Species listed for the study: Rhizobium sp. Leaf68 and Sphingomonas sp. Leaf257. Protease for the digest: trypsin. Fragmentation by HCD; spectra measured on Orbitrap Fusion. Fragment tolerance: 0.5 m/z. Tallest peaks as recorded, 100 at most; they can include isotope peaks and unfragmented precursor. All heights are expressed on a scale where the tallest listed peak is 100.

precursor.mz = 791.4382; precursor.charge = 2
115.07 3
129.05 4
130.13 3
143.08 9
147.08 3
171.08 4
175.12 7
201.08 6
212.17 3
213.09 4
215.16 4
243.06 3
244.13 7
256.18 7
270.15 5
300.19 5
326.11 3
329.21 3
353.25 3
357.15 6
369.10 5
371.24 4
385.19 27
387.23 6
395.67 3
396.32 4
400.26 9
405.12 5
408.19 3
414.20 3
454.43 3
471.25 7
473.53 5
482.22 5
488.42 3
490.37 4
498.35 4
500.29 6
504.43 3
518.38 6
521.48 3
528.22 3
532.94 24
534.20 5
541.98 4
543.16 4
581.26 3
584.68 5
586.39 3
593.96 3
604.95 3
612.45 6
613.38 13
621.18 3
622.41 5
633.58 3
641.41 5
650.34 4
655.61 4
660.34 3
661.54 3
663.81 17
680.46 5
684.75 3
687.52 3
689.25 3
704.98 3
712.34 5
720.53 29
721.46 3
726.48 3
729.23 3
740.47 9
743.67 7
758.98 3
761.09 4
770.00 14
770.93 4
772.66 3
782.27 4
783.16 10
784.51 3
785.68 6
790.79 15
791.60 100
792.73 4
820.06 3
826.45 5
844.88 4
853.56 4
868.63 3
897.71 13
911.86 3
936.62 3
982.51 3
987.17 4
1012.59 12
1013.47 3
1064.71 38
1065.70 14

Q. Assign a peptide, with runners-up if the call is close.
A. [+43.0058]-VLTGGVDANALQRPK
Reliability: 0.90
Competing matches: none in contention

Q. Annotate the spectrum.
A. a1 115.07, b1 143.08, y1 147.08, y2 244.13, b2 256.18, a3 329.21, b3 357.15, b4-H2O 396.32, y3 400.26, b4 414.20, b5 471.25, y4 528.22, y12++ 613.38, y5 641.41, y13++ 663.81, y6 712.34, y14++ 720.53, y7 826.45, y8 897.71, y9 1012.59, y9 13C 1013.47

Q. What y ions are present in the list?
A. y1, y2, y3, y4, y5, y6, y7, y8, y9, y12, y13 and y14.